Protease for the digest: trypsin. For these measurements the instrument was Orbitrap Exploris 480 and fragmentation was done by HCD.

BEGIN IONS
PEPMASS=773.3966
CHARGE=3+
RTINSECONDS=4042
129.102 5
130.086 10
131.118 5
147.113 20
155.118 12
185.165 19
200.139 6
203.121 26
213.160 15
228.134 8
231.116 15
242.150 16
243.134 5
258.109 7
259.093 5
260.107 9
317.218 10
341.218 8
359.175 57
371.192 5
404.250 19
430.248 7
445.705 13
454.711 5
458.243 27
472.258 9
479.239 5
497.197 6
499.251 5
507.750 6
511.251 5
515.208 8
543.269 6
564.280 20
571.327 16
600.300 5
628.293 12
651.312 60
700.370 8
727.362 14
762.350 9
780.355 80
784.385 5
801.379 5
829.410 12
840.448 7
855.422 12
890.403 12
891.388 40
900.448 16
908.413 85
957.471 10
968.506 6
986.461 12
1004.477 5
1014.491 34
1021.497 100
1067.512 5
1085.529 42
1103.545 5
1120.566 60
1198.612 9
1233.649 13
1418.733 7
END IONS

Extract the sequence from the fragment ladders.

Precursor m/z 773.3966, charge 3+, neutral mass 2317.168 Da.

From a start of water plus a proton (19.018), the y ions read from the C-terminal end:
y1 147.113: +128.095 = K
y3 317.218: +170.105 = possibly A + V, or G + L/I (order not shown)
y4 404.250: +87.032 = S
y5 564.280: +160.030 = C(+57.02)
y6 651.312: +87.032 = S
y7 780.355: +129.043 = E
y8 908.413: +128.058 = Q
y9 1021.497: +113.084 = L/I
y10 1120.566: +99.069 = V
y11 1233.649: +113.083 = L/I
y? 1418.733: +185.084 = possibly A + N, or G + Q (order not shown)
Remainder from the last y ion to MH+: 899.44 = a stretch that the mass alone does not identify

b ions, from the N-terminus, starting at a proton (1.007):
b2 231.116: +230.109 = possibly E + T, or M + V (order not shown)
b3 359.175: +128.059 = Q
b4 458.243: +99.068 = V
b5 571.327: +113.084 = L/I
b6 700.370: +129.043 = E
b7 829.410: +129.040 = E
b8 900.448: +71.038 = A
b9 957.471: +57.023 = G
b10 1014.491: +57.020 = G
b11 1085.529: +71.038 = A
b12 1198.612: +113.083 = L/I

These steps get as far as [230.109]QVLEEAGGALVLQESC(+57.02)S[170.105]K, leaving the gaps open. Any L could be I.

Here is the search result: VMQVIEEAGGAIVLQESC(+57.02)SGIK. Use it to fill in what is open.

230.109 = VM (calculated 230.109)
170.105 = GI (calculated 170.106)
Whole peptide: calculated 2317.166 Da, measured 2317.168.

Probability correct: 0.99
Peak identities:
m/z 1021.497: y9
m/z 908.413: y8
m/z 780.355: y7
m/z 1120.566: y10
m/z 651.312: y6
m/z 359.175: b3
m/z 1085.529: b11
m/z 891.388: y8-17
m/z 1014.491: b10
m/z 458.243: b4
m/z 203.121: a2
m/z 564.280: y5
m/z 147.113: y1
m/z 404.250: y4
m/z 185.165: int VI-28
m/z 242.150: int LQ
m/z 571.327: b5
m/z 900.448: b8
m/z 213.160: int VI
m/z 231.116: b2
m/z 1233.649: y11
m/z 445.705: y8-18^2
m/z 890.403: y8-18
m/z 829.410: b7
m/z 957.471: b9
m/z 317.218: y3
m/z 130.086: y1-17
m/z 260.107: int MQ
m/z 1198.612: b12
m/z 472.258: int MQVI
m/z 762.350: y7-18
m/z 341.218: int QVI
m/z 700.370: b6
m/z 228.134: int QV
m/z 1418.733: y14
m/z 258.109: int QE
m/z 430.248: a4
m/z 200.139: int QV-28
m/z 1103.545: y10-17
m/z 511.251: y9^2
m/z 1067.512: b11-18
m/z 371.192: int LQE
m/z 454.711: y8^2
m/z 1004.477: y9-17
m/z 129.102: y1-18
m/z 243.134: int IE
m/z 259.093: int EE